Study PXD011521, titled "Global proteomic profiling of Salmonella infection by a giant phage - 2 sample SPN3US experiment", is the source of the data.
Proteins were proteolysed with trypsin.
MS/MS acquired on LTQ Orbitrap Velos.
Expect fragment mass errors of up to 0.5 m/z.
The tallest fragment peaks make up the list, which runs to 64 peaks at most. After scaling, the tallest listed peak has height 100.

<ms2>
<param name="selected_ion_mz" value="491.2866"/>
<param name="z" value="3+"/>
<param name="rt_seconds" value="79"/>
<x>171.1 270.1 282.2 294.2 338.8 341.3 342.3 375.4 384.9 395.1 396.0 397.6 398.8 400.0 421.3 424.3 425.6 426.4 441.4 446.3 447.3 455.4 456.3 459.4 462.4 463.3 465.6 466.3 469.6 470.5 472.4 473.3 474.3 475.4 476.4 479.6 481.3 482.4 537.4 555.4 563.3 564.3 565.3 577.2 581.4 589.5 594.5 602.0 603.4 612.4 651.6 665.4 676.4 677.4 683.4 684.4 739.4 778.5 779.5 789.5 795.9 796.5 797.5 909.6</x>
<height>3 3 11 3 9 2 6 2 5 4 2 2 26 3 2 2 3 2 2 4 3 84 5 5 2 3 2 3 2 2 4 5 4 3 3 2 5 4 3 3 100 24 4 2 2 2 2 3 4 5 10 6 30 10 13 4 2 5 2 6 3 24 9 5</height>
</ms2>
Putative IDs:
#1 VAVATIGAILPGDFK | firm
Modifications: none
Calculated monoisotopic mass: 1470.8446 Da
Error: -4.5 ppm
Matched intensity: 79%
Bonds covered: 10 of 14
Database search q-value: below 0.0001
Order not fixed by the main ion series: V1-A2, T5-I6, G12-D13, F14-K15
Interpreted peaks:
y2	294.2
y4	466.3
y5	563.3
y5(2+)	282.2
y6	676.4
y6(2+)	338.8
y7	789.5
y9(2+)	459.4
y12(2+)	602.0
y13(2+)	651.6
b2	171.1
b4	341.3
b6	555.4
b7	612.4
b8	683.4
b8(2+)	342.3
b9	796.5
b9(2+)	398.8
b10	909.6
b10(2+)	455.4
b6-H2O	537.4
b8-H2O	665.4
b9-H2O	778.5
y5+i	564.3
y6+i	677.4
b8+i	684.4
b9-H2O+i	779.5
b9+i	797.5